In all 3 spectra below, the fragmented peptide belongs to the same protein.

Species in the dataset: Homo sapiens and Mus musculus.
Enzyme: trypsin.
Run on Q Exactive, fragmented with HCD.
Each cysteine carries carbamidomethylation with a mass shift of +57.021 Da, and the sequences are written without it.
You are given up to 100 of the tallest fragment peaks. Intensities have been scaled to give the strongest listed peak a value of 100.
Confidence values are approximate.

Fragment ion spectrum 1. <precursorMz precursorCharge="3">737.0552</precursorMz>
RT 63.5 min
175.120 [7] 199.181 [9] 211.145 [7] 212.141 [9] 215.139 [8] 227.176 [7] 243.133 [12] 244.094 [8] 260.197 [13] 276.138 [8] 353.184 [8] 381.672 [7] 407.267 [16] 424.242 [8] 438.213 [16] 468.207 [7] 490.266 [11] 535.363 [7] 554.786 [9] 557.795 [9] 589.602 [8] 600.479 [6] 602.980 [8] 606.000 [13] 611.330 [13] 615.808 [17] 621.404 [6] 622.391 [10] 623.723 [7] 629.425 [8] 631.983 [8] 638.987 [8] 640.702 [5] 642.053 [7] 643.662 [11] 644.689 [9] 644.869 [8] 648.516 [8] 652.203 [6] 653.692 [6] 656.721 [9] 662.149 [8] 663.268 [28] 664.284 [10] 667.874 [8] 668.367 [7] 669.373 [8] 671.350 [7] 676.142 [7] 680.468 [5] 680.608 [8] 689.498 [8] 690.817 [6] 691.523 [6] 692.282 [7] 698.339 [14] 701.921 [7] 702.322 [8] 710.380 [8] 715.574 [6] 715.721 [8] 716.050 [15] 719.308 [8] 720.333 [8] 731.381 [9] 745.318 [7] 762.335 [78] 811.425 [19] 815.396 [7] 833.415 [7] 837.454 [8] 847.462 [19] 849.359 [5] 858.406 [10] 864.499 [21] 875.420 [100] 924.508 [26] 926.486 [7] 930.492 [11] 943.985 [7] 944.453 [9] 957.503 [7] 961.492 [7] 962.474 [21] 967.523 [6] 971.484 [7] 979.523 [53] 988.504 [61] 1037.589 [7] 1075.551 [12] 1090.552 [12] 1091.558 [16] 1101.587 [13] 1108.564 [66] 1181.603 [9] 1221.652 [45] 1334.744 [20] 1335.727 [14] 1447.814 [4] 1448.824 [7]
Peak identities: y_2 = 260.20, y_3 = 407.27, y_4 = 535.36, y_5 = 622.39, y_7 = 864.50, y_8 = 979.52, y_8^2+ = 490.27, y_9 = 1108.56, y_9^2+ = 554.79, y_10 = 1221.65, y_10^2+ = 611.33, y_11 = 1334.74, y_11^2+ = 667.87, y_12 = 1447.81, y_16^2+ = 967.52, b_2 = 276.14, b_5 = 663.27, b_6 = 762.34, b_6^2+ = 381.67, b_7 = 875.42, b_7^2+ = 438.21, b_8 = 988.50, b_9 = 1101.59, y_7-17 = 847.46, y_7-17^2+ = 424.24, y_9-18 = 1090.55, b_2-64 = 212.14, b_6-64 = 698.34, b_6-17 = 745.32, b_7-64 = 811.43, b_8-64 = 924.51, b_8-17 = 971.48, b_9-64 = 1037.59, prec-64^3+ = 715.72, prec-17^3+ = 731.38, int LL-28 = 199.18, int LE-28 = 215.14, int LL = 227.18, int LE = 243.13, int DQ = 244.09, prec-64^3+ M+1 = 716.05, y_9-18 M+1 = 1091.56, y_12 M+1 = 1448.82
Rank 1: KM[Oxidation]EEEVLLLEDQNSKFIK
P(correct): 99%
Competing matches: n/a

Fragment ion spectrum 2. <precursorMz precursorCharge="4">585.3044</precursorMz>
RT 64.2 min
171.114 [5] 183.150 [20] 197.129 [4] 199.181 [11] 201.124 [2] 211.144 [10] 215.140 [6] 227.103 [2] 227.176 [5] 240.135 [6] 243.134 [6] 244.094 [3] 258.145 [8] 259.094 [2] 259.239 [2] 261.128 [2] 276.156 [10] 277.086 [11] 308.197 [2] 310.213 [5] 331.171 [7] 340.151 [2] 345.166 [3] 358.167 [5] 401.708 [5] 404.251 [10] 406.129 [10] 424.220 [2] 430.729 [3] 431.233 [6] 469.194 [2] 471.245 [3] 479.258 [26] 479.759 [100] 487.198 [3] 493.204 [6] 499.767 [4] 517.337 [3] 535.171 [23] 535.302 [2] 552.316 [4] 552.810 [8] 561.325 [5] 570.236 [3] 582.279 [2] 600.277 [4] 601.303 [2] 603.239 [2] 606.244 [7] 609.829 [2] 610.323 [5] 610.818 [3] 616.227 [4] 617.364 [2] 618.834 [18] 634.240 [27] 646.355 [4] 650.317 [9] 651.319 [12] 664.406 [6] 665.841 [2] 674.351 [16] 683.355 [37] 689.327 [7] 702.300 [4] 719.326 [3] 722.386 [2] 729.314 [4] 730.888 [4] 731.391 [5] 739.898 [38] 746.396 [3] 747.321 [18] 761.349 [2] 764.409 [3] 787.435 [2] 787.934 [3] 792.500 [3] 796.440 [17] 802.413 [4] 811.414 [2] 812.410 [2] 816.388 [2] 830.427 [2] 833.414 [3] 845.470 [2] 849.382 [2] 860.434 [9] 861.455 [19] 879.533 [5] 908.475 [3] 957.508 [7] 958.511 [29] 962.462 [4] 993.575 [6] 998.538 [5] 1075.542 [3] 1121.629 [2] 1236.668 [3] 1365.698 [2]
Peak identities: y_2 = 276.16, y_3 = 404.25, y_4 = 517.34, y_5 = 664.41, y_6 = 792.50, y_7 = 879.53, y_8 = 993.58, y_9 = 1121.63, y_9^2+ = 561.33, y_10 = 1236.67, y_10^2+ = 618.83, y_11 = 1365.70, y_11^2+ = 683.36, y_12^2+ = 739.90, y_13^2+ = 796.44, b_2 = 277.09, b_3 = 406.13, b_4 = 535.17, b_5 = 634.24, b_6 = 747.32, y_2-18 = 258.15, y_9-18^2+ = 552.32, y_9-17^2+ = 552.81, y_10-18^2+ = 609.83, y_10-17^2+ = 610.32, y_11-18^2+ = 674.35, y_12-18^2+ = 730.89, y_12-17^2+ = 731.39, y_13-18^2+ = 787.44, y_13-17^2+ = 787.93, b_5-18 = 616.23, b_6-18 = 729.31, a_5 = 606.24, a_6 = 719.33, int LL-28 = 199.18, int LE-28 = 215.14, int LL = 227.18, int LE = 243.13, int DQ = 244.09, int EE = 259.09, int EEVL = 471.25
Rank 1: M[Oxidation]EEEVLLLEDQNSKFIKEK
P(correct): 99%
Competing matches: n/a

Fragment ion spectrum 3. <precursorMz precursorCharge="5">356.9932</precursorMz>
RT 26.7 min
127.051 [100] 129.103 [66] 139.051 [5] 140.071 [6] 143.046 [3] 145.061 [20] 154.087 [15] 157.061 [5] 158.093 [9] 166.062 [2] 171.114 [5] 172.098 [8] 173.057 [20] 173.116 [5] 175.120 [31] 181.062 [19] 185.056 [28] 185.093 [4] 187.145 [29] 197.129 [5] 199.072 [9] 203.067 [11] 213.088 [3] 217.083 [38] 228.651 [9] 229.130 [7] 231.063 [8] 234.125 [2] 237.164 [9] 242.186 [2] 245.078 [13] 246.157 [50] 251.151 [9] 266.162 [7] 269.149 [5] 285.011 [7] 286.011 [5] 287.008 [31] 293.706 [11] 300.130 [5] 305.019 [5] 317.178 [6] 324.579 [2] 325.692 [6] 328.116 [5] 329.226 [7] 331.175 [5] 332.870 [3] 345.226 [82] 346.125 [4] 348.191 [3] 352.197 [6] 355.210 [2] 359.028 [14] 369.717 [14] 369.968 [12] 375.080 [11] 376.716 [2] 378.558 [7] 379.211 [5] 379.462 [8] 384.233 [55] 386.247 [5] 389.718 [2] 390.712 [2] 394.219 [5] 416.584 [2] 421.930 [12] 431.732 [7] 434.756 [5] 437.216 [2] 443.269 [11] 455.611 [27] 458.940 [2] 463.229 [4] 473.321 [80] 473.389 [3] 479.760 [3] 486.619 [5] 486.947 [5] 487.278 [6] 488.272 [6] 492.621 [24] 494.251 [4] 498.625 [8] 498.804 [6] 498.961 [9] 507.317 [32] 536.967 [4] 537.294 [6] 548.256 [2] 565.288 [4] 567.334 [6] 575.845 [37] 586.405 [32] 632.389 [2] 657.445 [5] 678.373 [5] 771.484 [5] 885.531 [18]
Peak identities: y_1 = 175.12, y_2 = 246.16, y_3 = 345.23, y_3^2+ = 173.12, y_4 = 473.32, y_4^2+ = 237.16, y_5 = 586.41, y_5^2+ = 293.71, y_6 = 657.45, y_6^2+ = 329.23, y_7 = 771.48, y_7^2+ = 386.25, y_8 = 885.53, y_8^2+ = 443.27, y_9^2+ = 507.32, y_10^2+ = 575.85, y_10^3+ = 384.23, y_11^2+ = 632.39, y_11^3+ = 421.93, y_12^3+ = 455.61, y_13^3+ = 498.63, y_14^3+ = 536.97, b_2 = 173.06, y_1-17 = 158.09, y_2-17 = 229.13, y_4-17^2+ = 228.65, y_8-17^2+ = 434.76, y_9-17^2+ = 498.80, y_10-17^2+ = 567.33, a_2 = 145.06, int VA = 171.11, int DD-28 = 203.07, int DE-28 = 217.08, int DD = 231.06, int LK = 242.19, int DE = 245.08, int LH = 251.15, int HK = 266.16, int NNA = 300.13, int DET-18 = 328.12, int DET = 346.13, int TLH = 352.20, int HKNN = 494.25, y_13^3+ M+1 = 498.96
Rank 1: GDDETLHKNNALKVAR
P(correct): 99%
Competing matches: n/a

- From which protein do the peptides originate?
  Myosin-10 (Myh10, Q61879, Mus musculus).